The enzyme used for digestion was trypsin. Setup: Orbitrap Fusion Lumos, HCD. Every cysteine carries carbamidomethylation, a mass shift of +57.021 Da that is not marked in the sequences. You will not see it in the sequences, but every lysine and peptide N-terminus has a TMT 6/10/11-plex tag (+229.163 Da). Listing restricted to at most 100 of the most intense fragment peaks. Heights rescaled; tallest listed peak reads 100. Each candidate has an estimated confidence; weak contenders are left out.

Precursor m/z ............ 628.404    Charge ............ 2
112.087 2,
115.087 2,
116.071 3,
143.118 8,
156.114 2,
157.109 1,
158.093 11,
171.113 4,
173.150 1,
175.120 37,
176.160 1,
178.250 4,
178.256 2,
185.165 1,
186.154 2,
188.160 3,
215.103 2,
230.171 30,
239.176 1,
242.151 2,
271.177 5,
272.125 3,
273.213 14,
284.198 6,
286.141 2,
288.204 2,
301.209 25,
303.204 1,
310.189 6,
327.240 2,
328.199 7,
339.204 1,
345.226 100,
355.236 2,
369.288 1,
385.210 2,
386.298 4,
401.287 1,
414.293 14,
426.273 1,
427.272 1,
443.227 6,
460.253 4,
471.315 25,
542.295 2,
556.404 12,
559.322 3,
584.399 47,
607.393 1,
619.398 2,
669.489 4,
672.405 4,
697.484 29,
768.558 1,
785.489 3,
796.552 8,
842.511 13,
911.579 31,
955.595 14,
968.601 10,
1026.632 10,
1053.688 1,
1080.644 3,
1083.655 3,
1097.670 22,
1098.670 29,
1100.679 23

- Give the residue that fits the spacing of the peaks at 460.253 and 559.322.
  A residue mass of 99.068, that of valine (V), matches the observed gap of 99.069.

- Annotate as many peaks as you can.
  345.23: y3 | 584.40: b4 | 175.12: y1 | 911.58: b7 | 230.17: tag ion | 697.48: b5 | 301.21: b1 | 471.32: b3 | 414.29: b2 | 273.21: a1 | 955.60: y9 | 842.51: y8 | 556.40: a4 | 158.09: y1-NH3 | 968.60: b8 | 796.55: b6 | 143.12: internal-LG-CO | 328.20: y3-NH3 | 284.20: internal-LGL | 443.23: y4-NH3 | 271.18: y2-NH3 | 672.41: y6 | 669.49: a5 | 386.30: a2 | 171.11: internal-LG | 460.25: y4 | 272.13: internal-VDG | 559.32: y5 | 785.49: y7 | 112.09: imm R-NH3 | 619.40: precursor-H2O 2+ | 286.14: internal-DGL | 385.21: internal-IVDG | 215.10: internal-VD | 542.30: y5-NH3 | 288.20: y2 | 157.11: y1-H2O | 768.56: a6

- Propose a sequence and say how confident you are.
  1. ALGLIVDGLR	firm, 99%

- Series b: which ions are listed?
  b1, b2, b3, b4, b5, b6, b7 and b8.